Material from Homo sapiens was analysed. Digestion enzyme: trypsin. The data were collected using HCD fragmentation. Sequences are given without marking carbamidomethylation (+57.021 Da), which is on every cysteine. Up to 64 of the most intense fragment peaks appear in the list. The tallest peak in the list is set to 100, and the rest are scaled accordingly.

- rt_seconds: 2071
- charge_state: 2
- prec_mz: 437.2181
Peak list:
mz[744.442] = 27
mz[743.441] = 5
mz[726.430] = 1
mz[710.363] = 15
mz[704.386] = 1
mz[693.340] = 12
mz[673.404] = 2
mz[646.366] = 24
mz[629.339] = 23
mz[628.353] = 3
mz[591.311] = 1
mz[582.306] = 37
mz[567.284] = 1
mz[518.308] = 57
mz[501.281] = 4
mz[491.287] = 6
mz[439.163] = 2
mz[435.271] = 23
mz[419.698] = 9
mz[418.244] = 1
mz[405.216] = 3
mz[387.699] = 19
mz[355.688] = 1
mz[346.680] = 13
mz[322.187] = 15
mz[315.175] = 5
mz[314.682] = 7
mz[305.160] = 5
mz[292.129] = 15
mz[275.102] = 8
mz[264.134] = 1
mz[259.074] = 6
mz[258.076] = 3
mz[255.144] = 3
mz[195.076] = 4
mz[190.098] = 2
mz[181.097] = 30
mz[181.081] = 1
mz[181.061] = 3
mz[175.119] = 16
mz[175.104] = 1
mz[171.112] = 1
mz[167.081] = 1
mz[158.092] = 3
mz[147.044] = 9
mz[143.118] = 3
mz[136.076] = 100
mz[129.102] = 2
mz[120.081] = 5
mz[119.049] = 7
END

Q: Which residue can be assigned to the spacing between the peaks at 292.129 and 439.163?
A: For a gap of 147.034, the match is methionine (M) with oxidation, with residue mass 147.035.

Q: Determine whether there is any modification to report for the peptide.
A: Yes, the following: oxidation on M3.

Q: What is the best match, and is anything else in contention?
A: YQM(ox)LFR
Estimated confidence: 0.99
Alternative assignments: nothing close

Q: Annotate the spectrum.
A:
immonium F: 120.081
immonium Y: 136.076
y1-NH3: 158.092
y1: 175.119
a2: 264.134
b2-NH3: 275.102
b2: 292.129
y2-NH3: 305.160
y2: 322.187
y5(2+): 355.688
prec-CH4SO(2+): 405.216
y3-NH3: 418.244
y3: 435.271
b3: 439.163
y4-CH4SO: 518.308
y4: 582.306
y5-CH4SO: 646.366
y5-NH3: 693.340
y5: 710.363

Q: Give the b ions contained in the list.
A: b2 and b3.

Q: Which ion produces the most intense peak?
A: Ion immonium Y is the peak at m/z 136.076: the immonium ion of tyrosine.

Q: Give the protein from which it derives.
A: Gamma-tubulin complex component 2 (TUBGCP2, Q9BSJ2), residues 638 to 643.